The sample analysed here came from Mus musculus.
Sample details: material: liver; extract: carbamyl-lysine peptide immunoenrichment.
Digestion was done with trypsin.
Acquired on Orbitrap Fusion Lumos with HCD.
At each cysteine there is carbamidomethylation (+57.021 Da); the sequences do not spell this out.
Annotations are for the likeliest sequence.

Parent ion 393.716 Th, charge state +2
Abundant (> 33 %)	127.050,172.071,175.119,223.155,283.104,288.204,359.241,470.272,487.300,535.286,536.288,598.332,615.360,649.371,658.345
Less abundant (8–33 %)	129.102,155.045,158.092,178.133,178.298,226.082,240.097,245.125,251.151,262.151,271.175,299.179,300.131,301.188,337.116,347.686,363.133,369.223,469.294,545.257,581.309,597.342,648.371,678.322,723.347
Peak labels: 175.119 [y1 +R]; 288.204 [y2 +L]; 359.241 [y3 +A]; 487.300 [y4 +Q]; 615.360 [y5 +Q]; 172.071 [b2 +GN]; 300.131 [b3 +Q]; 158.092 [y1-NH3]; 271.175 [y2-NH3]; 470.272 [y4-NH3]; 598.332 [y5-NH3]; 155.045 [b2-NH3]; 283.104 [b3-NH3]
Candidate: GNQQALR [99%]
PTMs: none; Molecular formula: C31H55N13O11; Monoisotopic mass: 785.4144 Da; Cleavages seen: 5 of 6; From protein: V-type proton ATPase subunit a (Tcirg1, Q91W06); Location: 113-119; Organism: Mus musculus; Residues the ladder does not order: G1-N2